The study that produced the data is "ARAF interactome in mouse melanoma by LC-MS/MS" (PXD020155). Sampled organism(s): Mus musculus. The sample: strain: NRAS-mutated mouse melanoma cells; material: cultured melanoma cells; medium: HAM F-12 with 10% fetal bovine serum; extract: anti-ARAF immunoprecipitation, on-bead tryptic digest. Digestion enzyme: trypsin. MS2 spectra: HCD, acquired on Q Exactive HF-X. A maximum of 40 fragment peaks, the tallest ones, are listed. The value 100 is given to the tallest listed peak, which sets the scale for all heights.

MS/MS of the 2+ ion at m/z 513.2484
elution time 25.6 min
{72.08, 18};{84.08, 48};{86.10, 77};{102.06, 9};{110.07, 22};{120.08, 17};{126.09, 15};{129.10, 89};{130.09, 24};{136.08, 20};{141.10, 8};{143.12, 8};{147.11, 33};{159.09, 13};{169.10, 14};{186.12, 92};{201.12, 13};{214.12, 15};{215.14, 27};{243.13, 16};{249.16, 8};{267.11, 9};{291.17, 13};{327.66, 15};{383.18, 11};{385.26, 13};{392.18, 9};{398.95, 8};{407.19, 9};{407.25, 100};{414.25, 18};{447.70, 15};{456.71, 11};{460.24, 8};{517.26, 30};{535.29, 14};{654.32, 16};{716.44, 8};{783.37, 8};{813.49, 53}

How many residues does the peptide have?
Number of residues: 9.

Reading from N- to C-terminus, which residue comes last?
Lysine, written K.

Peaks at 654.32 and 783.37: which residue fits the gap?
Measured gap 129.05 versus residue mass 129.04: a match to glutamate (E).

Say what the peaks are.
{"84.08": "immonium K-NH3", "86.10": "immonium L/I", "102.06": "immonium E", "110.07": "immonium H", "129.10": "y1-H2O", "130.09": "y1-NH3", "147.11": "y1", "215.14": "a2", "243.13": "b2", "327.66": "y6^2", "383.18": "y7-H2O^2", "392.18": "y7^2", "447.70": "y8-H2O^2", "456.71": "y8^2", "460.24": "y4", "517.26": "y5", "654.32": "y6", "783.37": "y7"}

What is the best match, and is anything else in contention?
IEEHGPSEK (99%)

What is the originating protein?
RNA-binding protein FXR1 (Fxr1, Q61584), residues 626 to 634.

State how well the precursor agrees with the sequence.
The m/z should be 513.2485 in theory, so the error is -0.3 ppm.